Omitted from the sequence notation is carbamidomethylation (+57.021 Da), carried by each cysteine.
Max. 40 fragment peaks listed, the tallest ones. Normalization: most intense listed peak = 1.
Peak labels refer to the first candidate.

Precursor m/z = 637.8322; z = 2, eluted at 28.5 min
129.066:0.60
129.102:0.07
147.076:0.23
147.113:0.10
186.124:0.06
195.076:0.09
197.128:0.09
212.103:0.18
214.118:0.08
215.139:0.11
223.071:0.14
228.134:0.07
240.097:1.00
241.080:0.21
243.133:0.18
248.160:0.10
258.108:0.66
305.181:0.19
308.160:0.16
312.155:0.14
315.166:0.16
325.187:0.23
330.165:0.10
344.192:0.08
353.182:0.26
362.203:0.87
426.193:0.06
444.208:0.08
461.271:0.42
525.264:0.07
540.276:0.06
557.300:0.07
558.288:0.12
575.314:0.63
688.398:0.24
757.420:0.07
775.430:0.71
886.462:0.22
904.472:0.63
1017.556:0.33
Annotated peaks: {"129.102": "y1-H2O", "147.113": "y1", "186.124": "int. NV-CO", "214.118": "int. NV", "215.139": "int. IE-CO", "228.134": "int. IN", "240.097": "b2-H2O", "241.080": "b2-NH3", "243.133": "int. IE", "248.160": "y2", "258.108": "b2", "305.181": "y3", "312.155": "int. IES-H2O", "315.166": "int. SIN", "330.165": "int. IES", "344.192": "y4-H2O", "353.182": "b3-H2O", "362.203": "y4", "444.208": "int. ESIN", "461.271": "y5", "557.300": "y6-H2O", "558.288": "y6-NH3", "575.314": "y6", "688.398": "y7", "757.420": "y8-H2O", "775.430": "y8", "886.462": "y9-H2O", "904.472": "y9", "1017.556": "y10"}
Peptide call: EQIESINVGGTK
Estimated confidence: very strong
PTMs: none; Molecular formula: C53H91N15O21; Mass error: -1.2 ppm; Explained intensity: 81%; Precursor neutral mass: 1273.650 Da; Order not shown by the fragments: E1-Q2

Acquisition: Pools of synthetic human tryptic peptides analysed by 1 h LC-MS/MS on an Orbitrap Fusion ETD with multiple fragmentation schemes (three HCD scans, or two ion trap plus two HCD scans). Sample conditions: run type: standard. Peptide fragmentation: HCD. Origin: chemical peptide synthesis.